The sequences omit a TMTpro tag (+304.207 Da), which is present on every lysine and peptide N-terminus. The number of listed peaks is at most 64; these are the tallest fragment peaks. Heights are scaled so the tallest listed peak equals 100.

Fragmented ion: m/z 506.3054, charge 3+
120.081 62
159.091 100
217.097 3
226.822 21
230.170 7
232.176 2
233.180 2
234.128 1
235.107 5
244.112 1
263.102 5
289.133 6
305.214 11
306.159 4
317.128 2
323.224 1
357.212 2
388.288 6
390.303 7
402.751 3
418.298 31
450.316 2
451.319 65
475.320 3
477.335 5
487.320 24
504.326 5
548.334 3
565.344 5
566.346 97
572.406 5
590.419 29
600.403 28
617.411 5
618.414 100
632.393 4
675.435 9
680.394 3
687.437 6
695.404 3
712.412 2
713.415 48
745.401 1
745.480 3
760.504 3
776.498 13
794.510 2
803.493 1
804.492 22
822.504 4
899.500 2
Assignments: y(1) 451.32; y(2) 566.35; y(3) 713.42; y(3)^2+ 357.21; y(4) 899.50; b(1) 418.30; b(3) 618.41; b(4) 804.49; y(2)-H2O 548.33; y(3)-H2O 695.40; b(2)-H2O 487.32; b(3)-H2O 600.40; a(1) 390.30; a(2) 477.34; a(3) 590.42; a(4) 776.50; internal-FD-CO 235.11; internal-FD 263.10; immonium F 120.08; immonium W 159.09; whole tag 305.21
Peptide: LSLWFDK
Estimated confidence: near certain, 98%
Other possibilities: nothing close
Mods: only the fixed ones; Monoisotopic mass: 1515.8946 Da; Precursor error: -0.2 ppm; Share of listed intensity explained: 85%; Bonds covered: 5 of 6; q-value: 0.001; Protein: EF-hand domain-containing protein (Bd2723, Q6MJP7)

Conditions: Sample: Bdellovibrio bacteriovorus HD100. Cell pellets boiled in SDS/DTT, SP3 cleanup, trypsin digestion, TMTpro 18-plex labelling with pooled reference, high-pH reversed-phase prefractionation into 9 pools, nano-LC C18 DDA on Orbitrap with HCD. Conditions of this sample: strain: HD100 and K-12 MG1655; material: cell pellet; genotype: wild type; medium: Ca/HEPES buffer. Enzymatic digestion was performed using trypsin. Acquisition was done on Orbitrap Fusion Lumos.